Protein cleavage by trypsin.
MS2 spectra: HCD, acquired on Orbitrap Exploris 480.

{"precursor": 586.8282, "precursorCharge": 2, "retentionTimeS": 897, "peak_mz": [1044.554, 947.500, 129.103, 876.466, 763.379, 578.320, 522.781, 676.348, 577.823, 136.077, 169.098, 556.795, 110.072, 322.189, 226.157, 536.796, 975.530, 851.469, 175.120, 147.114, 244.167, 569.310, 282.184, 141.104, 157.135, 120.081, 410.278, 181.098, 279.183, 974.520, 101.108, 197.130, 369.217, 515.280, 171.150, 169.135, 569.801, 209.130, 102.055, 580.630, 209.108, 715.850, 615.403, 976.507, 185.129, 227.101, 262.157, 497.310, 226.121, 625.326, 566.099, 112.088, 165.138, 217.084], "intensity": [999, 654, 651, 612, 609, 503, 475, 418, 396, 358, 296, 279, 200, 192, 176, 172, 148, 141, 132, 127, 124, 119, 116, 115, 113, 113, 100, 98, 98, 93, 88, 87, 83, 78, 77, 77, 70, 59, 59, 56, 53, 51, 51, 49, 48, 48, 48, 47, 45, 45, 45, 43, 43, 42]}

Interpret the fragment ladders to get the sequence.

In neutral form, the 2+ precursor at m/z 586.8282 has a mass of 1171.642 Da.

y ions, from the C-terminus, starting at water plus a proton (19.018):
y1 175.120: +156.102 = R
y2 322.189: +147.069 = F
y? 676.348: +354.159 = an unread stretch
y? 763.379: +87.031 = S
y? 876.466: +113.087 = L/I
y? 947.500: +71.034 = A
y? 1044.554: +97.054 = P
Subtracting the last y ion from MH+: 128.10 = K

For the b series, read from the N-terminus and start from a proton (1.007):
b2 226.157: +225.150 = a mass that would fit K + P
b4 410.278: +184.121 = a mass that would fit A + L/I
b5 497.310: +87.032 = S
b? 851.469: +354.159 = an unread stretch
Gap from the last b ion to MH+ - H2O: 303.17 = a mass that would fit F + R

That gives KPALS[gap 354.159]FR; these steps do not settle the rest. I and L are not distinguished.

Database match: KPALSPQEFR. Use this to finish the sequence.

- PQE: calculated 354.154, observed 354.159
Calculated mass 1171.635 Da; observed 1171.642 Da.

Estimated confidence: 99%
Peak annotations:
175.120	y1
322.189	y2
676.348	y5
763.379	y6
876.466	y7
947.500	y8
1044.554	y9
522.781	y9(2+)
226.157	b2
410.278	b4
497.310	b5
851.469	b8
209.130	b2-NH3
279.183	b3-H2O
101.108	a1
577.823	prec-H2O(2+)
578.320	prec-NH3(2+)
141.104	internal PA-CO
157.135	internal AL-CO
169.098	internal PA
185.129	internal AL
226.121	internal PQ
282.184	internal PAL
369.217	internal PALS
102.055	imm. E
112.088	imm. R-NH3
120.081	imm. F